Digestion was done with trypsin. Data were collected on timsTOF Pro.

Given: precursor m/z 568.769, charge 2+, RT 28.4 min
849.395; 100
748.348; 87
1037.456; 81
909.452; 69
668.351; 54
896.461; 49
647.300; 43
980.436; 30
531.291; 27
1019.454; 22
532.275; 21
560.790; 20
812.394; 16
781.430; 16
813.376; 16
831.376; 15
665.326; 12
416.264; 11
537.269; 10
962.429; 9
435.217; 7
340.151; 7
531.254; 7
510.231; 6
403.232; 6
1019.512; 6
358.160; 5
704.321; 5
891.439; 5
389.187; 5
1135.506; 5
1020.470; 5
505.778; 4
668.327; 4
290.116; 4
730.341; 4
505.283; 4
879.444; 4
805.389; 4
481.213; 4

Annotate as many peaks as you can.
y3 = 403.232; y4 = 532.275; y5 = 647.300; y6 = 748.348; y7 = 849.395; y8 = 980.436; y9 = 1037.456; b4 = 389.187; y6-H2O = 730.341; y9-H2O = 1019.454; y9-H2O^2 = 510.231; int(GMT) = 290.116; int(DEI-H2O) = 340.151; int(DEI) = 358.160

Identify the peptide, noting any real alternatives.
VGMTTDEIDR
P(correct): 99%
Also possible: none close